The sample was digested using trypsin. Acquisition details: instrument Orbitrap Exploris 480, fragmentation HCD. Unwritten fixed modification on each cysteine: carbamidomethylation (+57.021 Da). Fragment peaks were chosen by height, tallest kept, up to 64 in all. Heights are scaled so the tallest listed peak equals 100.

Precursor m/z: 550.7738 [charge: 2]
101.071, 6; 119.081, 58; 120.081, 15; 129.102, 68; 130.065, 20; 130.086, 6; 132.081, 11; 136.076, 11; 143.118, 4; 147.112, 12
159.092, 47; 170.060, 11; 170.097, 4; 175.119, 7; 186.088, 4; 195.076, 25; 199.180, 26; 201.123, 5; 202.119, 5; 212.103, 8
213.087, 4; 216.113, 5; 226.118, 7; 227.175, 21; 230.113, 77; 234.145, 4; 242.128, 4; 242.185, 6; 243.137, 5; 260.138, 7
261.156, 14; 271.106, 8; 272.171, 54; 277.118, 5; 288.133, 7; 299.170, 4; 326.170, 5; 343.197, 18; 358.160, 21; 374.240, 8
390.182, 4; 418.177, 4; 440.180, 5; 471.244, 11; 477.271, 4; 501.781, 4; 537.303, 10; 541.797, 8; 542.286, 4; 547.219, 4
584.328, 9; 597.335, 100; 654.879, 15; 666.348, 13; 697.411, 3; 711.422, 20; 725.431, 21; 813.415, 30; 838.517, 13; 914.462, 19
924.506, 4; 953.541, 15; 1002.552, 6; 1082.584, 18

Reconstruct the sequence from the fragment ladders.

For precursor m/z 550.7738 and charge 2+: neutral mass 1099.533 Da.

y ions read from the C-terminal end; the starting point is water plus a proton (19.018):
y1 147.112: +128.094 = K
y2 261.156: +114.044 = N
y3 374.240: +113.084 = L/I
y4 537.303: +163.063 = Y
y5 666.348: +129.045 = E
y6 813.415: +147.067 = F
y7 914.462: +101.047 = T
Whole peptide (MH+) minus the last y ion: 186.08 = W

Spectrum assigned to WTFEYLNK (calc. 1099.534 Da). Note that the steps do not separate L from I.

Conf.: high
Fragment annotation:
120.081	imm. F
129.102	y1-H2O
130.086	y1-NH3
136.076	imm. Y
147.112	y1
159.092	imm. W
260.138	a2
261.156	y2
288.133	b2
374.240	y3
440.180	internal-FEY
537.303	y4
666.348	y5
813.415	y6
914.462	y7
Probably mixed in: TQLILEDLKPVEPR/3 at m/z 550.99, with y1 175.119, b2 230.113, y2 272.171, b3 343.197, y5 597.335, y6 725.431, y7 838.517, y8 953.541, y9 1082.584